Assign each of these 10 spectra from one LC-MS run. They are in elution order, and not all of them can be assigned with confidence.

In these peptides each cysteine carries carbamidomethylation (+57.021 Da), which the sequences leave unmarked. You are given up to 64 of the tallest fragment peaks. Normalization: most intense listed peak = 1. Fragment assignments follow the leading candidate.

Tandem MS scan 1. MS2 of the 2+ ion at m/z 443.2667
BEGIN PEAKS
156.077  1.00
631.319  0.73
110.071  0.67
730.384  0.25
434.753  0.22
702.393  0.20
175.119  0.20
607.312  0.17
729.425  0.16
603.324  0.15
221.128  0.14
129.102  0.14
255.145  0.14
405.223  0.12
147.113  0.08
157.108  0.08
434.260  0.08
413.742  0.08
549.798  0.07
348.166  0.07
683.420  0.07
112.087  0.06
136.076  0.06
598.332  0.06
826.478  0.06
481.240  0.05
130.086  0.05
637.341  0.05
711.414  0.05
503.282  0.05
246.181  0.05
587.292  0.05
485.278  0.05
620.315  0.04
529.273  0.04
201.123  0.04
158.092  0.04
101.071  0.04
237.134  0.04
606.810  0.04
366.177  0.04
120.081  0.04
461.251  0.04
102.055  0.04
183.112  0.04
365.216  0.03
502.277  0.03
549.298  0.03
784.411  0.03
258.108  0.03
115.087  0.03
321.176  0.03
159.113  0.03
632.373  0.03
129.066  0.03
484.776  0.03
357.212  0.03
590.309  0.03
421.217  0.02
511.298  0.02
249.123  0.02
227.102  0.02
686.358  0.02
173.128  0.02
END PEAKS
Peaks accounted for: 175.119 y1 +R; 632.373 y6; 729.425 y7 +P; 365.216 y7(2+); 511.298 b5; 598.332 b6 +S; 711.414 b7 +I; 157.108 y1-18; 158.092 y1-17; 237.134 b2-17; 683.420 a7; 434.260 parent-18(2+); 434.753 parent-17(2+); 112.087 R-17 immonium
Top hit: RPGSISIR
How sure: 0.90

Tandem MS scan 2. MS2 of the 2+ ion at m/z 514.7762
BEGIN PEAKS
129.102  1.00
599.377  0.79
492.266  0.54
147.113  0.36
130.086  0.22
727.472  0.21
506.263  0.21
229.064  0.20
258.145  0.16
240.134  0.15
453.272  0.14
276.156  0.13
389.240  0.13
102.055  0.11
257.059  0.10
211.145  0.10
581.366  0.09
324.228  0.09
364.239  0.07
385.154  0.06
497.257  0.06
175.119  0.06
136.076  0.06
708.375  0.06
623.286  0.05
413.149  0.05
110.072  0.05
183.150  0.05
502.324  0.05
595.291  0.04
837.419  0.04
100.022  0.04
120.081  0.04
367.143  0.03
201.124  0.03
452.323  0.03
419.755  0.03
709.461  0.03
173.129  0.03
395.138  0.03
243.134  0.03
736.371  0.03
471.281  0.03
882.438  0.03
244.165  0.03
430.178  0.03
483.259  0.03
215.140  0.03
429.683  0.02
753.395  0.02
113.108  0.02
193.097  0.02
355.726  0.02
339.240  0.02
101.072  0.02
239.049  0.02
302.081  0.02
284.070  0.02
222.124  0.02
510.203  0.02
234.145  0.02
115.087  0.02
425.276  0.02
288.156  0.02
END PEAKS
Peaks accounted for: 147.113 y1 +K; 276.156 y2 +E; 389.240 y3 +I; 502.324 y4 +I; 599.377 y5 +P; 430.178 b4; 753.395 b7 +PII; 882.438 b8 +E; 129.102 y1-18; 130.086 y1-17; 258.145 y2-18; 581.366 y5-18; 413.149 b4-17; 510.203 b5-17; 623.286 b6-17; 736.371 b7-17; 506.263 parent-17(2+); 324.228 PII internal; 453.272 PIIE internal; 102.055 E immonium
Top hit: NPSMPIIEK
How sure: 0.30
Next best: NPSMIPIEK (0.05)
The order of two neighbouring residues is in doubt.

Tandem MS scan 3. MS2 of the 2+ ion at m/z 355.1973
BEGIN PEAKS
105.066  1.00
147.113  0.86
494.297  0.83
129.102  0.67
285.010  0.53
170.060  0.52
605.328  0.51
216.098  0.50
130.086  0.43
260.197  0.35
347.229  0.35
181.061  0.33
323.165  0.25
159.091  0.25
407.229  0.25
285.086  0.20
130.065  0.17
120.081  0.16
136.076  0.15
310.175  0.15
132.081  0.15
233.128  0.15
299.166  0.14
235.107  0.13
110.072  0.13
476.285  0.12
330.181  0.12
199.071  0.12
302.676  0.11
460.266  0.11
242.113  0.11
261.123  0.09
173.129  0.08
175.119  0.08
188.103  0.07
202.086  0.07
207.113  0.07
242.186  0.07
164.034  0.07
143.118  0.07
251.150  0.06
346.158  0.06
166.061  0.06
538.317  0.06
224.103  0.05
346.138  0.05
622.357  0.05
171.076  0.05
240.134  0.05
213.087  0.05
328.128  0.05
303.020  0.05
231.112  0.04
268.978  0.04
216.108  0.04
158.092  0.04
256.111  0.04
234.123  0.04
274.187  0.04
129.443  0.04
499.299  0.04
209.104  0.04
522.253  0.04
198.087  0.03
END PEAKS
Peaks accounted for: no assignments
Top hit: unknown

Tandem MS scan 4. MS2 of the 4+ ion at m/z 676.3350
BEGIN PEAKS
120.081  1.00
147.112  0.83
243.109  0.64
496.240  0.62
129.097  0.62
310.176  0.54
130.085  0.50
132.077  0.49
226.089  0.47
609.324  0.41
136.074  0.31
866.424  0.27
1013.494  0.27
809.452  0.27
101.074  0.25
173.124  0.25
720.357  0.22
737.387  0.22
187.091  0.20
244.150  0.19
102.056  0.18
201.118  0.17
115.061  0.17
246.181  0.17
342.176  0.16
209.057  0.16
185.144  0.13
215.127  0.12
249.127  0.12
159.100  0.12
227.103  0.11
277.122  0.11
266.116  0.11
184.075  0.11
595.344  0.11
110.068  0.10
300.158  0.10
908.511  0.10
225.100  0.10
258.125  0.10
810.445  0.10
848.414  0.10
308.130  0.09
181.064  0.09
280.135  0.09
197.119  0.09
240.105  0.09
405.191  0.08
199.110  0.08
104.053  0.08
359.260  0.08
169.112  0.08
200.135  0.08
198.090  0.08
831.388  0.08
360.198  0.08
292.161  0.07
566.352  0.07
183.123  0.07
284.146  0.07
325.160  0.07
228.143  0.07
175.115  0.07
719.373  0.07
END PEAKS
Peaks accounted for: no assignments
Top hit: no peptide assigned

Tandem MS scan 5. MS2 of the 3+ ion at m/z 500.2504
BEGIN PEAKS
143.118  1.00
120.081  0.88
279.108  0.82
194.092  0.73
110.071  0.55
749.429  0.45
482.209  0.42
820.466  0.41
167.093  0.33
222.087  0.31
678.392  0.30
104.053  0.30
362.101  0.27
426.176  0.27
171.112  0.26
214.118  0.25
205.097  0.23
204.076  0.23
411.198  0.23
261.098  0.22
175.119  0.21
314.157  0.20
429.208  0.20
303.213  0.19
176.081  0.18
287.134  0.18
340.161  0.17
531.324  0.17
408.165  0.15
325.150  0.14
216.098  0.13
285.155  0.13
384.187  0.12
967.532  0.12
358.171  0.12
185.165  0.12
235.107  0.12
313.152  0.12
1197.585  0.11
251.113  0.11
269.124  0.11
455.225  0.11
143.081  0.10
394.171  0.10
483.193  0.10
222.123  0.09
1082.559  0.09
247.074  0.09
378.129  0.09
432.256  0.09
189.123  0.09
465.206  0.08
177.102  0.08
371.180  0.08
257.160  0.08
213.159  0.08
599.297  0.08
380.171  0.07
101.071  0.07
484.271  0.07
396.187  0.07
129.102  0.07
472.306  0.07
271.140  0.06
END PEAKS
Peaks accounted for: no assignments
Top hit: not identified

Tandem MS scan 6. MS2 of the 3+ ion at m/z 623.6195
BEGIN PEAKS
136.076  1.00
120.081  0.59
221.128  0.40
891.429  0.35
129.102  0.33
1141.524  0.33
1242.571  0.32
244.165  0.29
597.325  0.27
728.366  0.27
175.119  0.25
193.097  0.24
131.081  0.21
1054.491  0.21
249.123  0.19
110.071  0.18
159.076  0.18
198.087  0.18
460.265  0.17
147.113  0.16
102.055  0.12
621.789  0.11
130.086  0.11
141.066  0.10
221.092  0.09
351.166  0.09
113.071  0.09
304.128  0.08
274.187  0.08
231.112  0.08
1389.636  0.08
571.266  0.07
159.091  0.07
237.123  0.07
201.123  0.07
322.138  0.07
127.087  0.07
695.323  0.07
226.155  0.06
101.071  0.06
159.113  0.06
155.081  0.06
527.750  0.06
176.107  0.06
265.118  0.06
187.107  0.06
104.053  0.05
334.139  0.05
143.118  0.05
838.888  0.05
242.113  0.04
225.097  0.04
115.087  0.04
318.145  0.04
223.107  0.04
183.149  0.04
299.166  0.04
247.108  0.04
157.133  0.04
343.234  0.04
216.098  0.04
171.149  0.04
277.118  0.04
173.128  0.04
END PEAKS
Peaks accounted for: 175.119 y1 +R; 274.187 y2 +V; 460.265 y3 +W; 597.325 y4 +H; 299.166 y4(2+); 728.366 y5 +M; 891.429 y6 +Y; 1054.491 y7 +Y; 527.750 y7(2+); 1141.524 y8 +S; 571.266 y8(2+); 1242.571 y9 +T; 621.789 y9(2+); 1389.636 y10 +F; 695.323 y10(2+); 159.076 b2 +AS; 216.098 b3 +G; 141.066 b2-18; 198.087 b3-18; 131.081 a2; 193.097 GY-28 internal; 221.092 GY internal; 221.128 TF-28 internal; 231.112 TF-18 internal; 237.123 YT-28 internal; 247.108 YT-18 internal; 249.123 TF internal; 265.118 YT internal; 304.128 GYT-18 internal; 322.138 GYT internal; 104.053 M immonium; 110.071 H immonium; 120.081 F immonium; 136.076 Y immonium; 159.091 W immonium
Top hit: ASGYTFTSYYMHWVR
How sure: 0.99

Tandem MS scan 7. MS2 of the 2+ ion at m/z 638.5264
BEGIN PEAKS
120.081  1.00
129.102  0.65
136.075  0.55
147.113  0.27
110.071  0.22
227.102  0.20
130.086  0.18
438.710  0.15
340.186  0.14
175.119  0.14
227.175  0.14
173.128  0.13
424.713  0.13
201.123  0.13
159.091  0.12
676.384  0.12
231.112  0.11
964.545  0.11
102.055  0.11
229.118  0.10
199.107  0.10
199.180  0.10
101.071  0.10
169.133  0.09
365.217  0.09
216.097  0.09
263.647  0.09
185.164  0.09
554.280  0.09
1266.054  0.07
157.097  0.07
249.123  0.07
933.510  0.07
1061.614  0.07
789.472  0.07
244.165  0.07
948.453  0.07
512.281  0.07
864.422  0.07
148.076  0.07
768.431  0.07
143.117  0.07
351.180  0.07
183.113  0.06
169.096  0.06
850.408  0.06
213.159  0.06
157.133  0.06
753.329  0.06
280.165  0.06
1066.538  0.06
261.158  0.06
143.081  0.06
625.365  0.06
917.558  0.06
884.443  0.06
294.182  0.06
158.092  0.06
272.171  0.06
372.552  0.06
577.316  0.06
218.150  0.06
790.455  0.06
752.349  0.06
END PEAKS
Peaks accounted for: no assignments
Top hit: unknown

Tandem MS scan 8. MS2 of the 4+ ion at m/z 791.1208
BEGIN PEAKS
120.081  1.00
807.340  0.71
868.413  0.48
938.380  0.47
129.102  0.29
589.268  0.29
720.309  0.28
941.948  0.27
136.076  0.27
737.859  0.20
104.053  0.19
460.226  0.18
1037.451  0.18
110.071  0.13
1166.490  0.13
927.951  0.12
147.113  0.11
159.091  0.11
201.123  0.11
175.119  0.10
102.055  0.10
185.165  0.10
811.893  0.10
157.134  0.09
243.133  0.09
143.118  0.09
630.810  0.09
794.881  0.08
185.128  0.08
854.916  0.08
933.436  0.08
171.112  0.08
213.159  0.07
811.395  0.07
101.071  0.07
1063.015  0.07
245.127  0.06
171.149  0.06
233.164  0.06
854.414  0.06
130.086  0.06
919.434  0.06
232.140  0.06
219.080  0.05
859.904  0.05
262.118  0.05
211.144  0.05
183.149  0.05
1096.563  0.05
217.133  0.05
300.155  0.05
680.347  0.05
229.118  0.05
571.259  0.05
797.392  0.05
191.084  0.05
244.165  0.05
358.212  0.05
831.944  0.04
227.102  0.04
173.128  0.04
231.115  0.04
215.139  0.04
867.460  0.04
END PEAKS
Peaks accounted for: 175.119 y1 +R; 232.140 y2 +G; 460.226 y4 +NN; 589.268 y5 +E; 720.309 y6 +M; 807.340 y7 +S; 938.380 y8 +M; 1037.451 y9 +V; 1166.490 y10 +E; 245.127 b2 +FP; 358.212 b3 +L; 630.810 b11(2+); 680.347 b12(2+) +V; 737.859 b13(2+) +D; 811.395 b14(2+) +F; 868.413 b15(2+) +N; 941.948 b16(2+) +F; 1063.015 b18(2+) +LE; 571.259 y5-18; 859.904 b15-17(2+); 933.436 b16-17(2+); 217.133 a2; 143.118 LG-28 internal; 171.112 LG internal; 183.149 PL-28 internal; 191.084 MS-28 internal; 201.123 EV-28 internal; 211.144 PL internal; 215.139 LE-28 internal; 219.080 MS internal; 229.118 EV internal; 231.115 VM internal; 243.133 LE internal; 262.118 FN internal; 102.055 E immonium; 104.053 M immonium; 110.071 H immonium; 120.081 F immonium; 136.076 Y immonium; 811.893 b14(2+) M+1
Top hit: FPLYNLGFGHNVDFNFLEVMSMENNGR
How sure: 0.99

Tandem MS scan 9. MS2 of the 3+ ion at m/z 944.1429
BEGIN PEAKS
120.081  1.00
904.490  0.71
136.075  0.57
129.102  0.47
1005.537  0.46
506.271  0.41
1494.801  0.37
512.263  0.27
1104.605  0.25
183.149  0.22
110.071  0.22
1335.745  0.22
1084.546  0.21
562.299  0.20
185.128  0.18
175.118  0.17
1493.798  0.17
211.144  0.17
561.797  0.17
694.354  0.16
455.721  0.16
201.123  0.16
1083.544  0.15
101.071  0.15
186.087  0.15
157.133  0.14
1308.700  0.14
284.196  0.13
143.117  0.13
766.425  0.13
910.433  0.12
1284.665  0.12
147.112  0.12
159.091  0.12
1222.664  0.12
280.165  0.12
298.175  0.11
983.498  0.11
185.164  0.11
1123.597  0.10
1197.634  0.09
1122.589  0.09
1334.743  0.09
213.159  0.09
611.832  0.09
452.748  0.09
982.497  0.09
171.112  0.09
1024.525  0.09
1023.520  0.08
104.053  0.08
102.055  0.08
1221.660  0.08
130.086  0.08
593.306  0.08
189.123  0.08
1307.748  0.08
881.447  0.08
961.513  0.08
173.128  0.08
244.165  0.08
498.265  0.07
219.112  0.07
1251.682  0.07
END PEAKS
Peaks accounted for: 175.118 y1 +R; 506.271 y4 +MSI; 593.306 y5 +S; 694.354 y6 +T; 904.490 y8 +PL; 452.748 y8(2+); 1005.537 y9 +T; 1104.605 y10 +V; 1251.682 y11 +F; 1308.700 y12 +G; 186.087 b2 +AN; 280.165 VTP-18 internal; 298.175 VTP internal; 101.071 Q immonium; 104.053 M immonium; 120.081 F immonium; 136.075 Y immonium
Top hit: ANLSSQALQMSLDYGFVTPLTSMSIR
How sure: 0.90

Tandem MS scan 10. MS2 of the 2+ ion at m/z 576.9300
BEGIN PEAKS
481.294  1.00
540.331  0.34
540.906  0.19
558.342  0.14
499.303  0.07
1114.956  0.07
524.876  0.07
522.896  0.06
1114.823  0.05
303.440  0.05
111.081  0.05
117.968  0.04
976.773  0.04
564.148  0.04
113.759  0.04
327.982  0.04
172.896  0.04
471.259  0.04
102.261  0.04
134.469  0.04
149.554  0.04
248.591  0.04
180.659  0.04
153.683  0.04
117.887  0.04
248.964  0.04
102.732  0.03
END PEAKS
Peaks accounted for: no assignments
Top hit: no confident match

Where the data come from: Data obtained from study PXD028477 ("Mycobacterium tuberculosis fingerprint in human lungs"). The study's record names Homo sapiens and Mycobacterium tuberculosis H37Rv. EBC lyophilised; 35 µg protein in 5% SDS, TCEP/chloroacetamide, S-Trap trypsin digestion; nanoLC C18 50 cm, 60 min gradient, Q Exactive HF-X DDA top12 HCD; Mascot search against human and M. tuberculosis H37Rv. The sample: material: exhaled breath condensate; extract: total protein, trypsin digest. Digestion enzyme: trypsin. Spectrometer: Q Exactive HF-X.